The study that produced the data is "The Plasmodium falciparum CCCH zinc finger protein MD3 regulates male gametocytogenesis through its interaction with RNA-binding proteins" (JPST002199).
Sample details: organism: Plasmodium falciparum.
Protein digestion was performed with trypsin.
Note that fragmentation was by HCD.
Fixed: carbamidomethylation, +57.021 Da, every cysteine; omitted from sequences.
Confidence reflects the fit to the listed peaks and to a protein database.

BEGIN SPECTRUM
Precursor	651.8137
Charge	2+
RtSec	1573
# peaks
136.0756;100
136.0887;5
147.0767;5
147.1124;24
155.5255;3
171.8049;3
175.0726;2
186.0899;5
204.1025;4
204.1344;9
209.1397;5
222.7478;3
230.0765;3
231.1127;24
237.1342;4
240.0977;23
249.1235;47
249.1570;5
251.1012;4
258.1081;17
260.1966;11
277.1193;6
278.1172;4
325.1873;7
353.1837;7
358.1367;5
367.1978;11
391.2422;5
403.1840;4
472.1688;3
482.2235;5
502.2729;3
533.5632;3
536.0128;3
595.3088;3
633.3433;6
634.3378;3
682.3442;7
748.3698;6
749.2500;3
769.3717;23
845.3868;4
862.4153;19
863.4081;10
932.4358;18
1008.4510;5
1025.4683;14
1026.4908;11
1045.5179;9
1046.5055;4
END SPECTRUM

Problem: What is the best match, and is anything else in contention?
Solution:
1) EQIYSSLDYGK - 99%

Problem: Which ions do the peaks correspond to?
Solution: {"136.0756": "imm. Y", "147.0767": "int SS-CO", "147.1124": "y1", "175.0726": "int SS", "204.1344": "y2", "240.0977": "b2-H2O", "251.1012": "int YS", "258.1081": "b2", "353.1837": "b3-H2O", "367.1978": "y3", "403.1840": "int SSLD", "482.2235": "y4", "595.3088": "y5", "682.3442": "y6", "769.3717": "y7", "932.4358": "y8", "1045.5179": "y9"}

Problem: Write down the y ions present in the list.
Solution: y1, y2, y3, y4, y5, y6, y7, y8 and y9.

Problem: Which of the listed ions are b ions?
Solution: b2.

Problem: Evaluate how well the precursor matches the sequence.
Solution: Using the theoretical m/z of 651.8142, one obtains an error of -0.8 ppm.

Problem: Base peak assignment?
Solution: For m/z 136.0756, the assignment is imm. Y: the immonium ion of tyrosine.